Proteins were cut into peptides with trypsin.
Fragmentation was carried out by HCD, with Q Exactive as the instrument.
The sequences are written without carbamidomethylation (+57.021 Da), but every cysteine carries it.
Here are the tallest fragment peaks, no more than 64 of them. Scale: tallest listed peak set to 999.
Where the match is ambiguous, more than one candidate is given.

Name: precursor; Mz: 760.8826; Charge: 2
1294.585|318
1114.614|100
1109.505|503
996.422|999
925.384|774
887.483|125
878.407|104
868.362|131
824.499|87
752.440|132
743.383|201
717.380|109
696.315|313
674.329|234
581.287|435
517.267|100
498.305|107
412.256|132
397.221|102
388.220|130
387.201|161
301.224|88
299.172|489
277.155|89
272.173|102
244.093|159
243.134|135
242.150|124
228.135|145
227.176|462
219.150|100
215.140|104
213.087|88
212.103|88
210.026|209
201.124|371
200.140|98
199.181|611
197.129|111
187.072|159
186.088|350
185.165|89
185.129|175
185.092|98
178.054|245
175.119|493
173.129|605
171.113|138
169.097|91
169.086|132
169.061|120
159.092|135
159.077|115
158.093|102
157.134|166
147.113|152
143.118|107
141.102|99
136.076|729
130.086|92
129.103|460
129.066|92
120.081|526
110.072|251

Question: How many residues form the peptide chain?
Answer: Residue count: 14.

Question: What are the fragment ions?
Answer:
y(1) +R	175.119
y(4) +CVF	581.287
y(5) +D	696.315
y(7) +GD	868.362
y(8) +G	925.384
y(9) +A	996.422
y(10) +L	1109.505
y(12) +GQ	1294.585
b(2) +IL	227.176
b(4) +GQ	412.256
y(1)-17	158.093
a(2)	199.181
internal-AGG	186.088
internal-LAG	242.150
internal-LGQ	299.172
imm F	120.081

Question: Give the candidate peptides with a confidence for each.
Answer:
#1 ILGQLAGGDDCVFR [0.99]

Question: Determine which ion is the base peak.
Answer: The peak at m/z 996.422 comes from y(9), that is, the last 9 residues (AGGDDCVFR), charge 1+.

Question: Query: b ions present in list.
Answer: b2 and b4.

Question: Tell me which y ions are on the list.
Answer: y1, y4, y5, y7, y8, y9, y10 and y12.

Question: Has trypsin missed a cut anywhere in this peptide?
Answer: No missed cleavages.